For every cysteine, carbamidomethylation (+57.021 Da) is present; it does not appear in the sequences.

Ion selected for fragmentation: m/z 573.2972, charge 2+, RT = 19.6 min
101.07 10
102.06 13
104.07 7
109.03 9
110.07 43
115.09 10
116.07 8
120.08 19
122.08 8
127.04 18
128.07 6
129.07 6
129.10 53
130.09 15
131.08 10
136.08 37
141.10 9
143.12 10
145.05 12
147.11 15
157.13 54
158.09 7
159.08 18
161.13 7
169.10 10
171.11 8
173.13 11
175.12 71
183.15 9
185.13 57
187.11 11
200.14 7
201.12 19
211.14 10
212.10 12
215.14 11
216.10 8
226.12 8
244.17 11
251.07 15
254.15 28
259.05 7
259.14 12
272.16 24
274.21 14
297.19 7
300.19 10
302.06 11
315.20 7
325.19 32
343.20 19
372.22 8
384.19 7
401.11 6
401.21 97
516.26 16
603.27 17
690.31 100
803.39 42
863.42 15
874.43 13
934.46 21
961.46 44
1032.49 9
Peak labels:
- 102.06: imm(E)
- 131.08: int AS-CO
- 157.13: a2
- 158.09: y1-NH3
- 159.08: int AS
- 173.13: int IS-CO
- 175.12: y1
- 185.13: b2
- 201.12: int IS
- 244.17: a3
- 254.15: b3-H2O
- 272.16: b3
- 315.20: a4
- 325.19: b4-H2O
- 343.20: b4
- 384.19: y3-NH3
- 401.21: y3
- 603.27: y5
- 690.31: y6
- 803.39: y7
- 874.43: y8
- 961.46: y9
- 1032.49: y10
Sequence: LASAISSN(deam)PER - near certain
PTMs: deamidation on N8 | Theoretical neutral mass: 1144.5724 Da | Share of listed intensity explained: 57% | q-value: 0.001

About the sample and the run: The sample: material: painting ground layer (canvas). Digested with trypsin. Peptides were fragmented with HCD and the spectra were recorded on Q Exactive HF.